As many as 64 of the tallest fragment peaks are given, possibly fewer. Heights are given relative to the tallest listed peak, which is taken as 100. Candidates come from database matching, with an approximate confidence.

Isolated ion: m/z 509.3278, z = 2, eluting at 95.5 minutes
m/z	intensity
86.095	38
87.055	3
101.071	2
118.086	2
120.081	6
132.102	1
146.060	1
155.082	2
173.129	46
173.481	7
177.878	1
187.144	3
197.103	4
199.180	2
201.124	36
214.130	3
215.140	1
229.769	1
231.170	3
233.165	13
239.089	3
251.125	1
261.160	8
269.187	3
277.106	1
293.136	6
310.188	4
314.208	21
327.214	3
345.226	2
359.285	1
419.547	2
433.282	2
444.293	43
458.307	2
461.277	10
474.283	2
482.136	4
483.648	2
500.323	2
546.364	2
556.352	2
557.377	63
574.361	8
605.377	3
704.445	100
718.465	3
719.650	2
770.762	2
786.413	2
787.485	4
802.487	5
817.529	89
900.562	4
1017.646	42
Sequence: SLLFIGRLV [0.99]
Chemical formula: C49H84N12O11; Bond coverage: 6 of 8; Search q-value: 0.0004; From protein: Serpin H1 (SERPINH1, P50454); Observed mass: 1016.641 Da
Identified fragments: [(704.45, "y6"), (817.53, "y7"), (557.38, "y5"), (173.13, "a2"), (444.29, "y4"), (1017.65, "prec"), (86.10, "Imm-L/I"), (201.12, "b2"), (314.21, "b3"), (233.17, "int LF-CO"), (461.28, "b4"), (574.36, "b5"), (261.16, "int LF"), (120.08, "Imm-F"), (900.56, "b8"), (787.49, "b7"), (231.17, "y2"), (214.13, "int GR"), (327.21, "int IGR"), (500.32, "prec-H2O++"), (556.35, "b5-H2O"), (118.09, "y1"), (433.28, "a4"), (546.36, "a5"), (474.28, "int FIGR")]

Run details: In terms of species, the sample is from Homo sapiens. The sample: run type: fraction series; strain: SK-N-MC expressing HLA-A*02:01; material: cells; health: Ewing sarcoma; treatment: untreated; extract: HLA class I peptides (bb7.2 immunoprecipitation); fraction: 6. The experiment did not involve protease digestion of the sample. The peptides were measured on Orbitrap Fusion.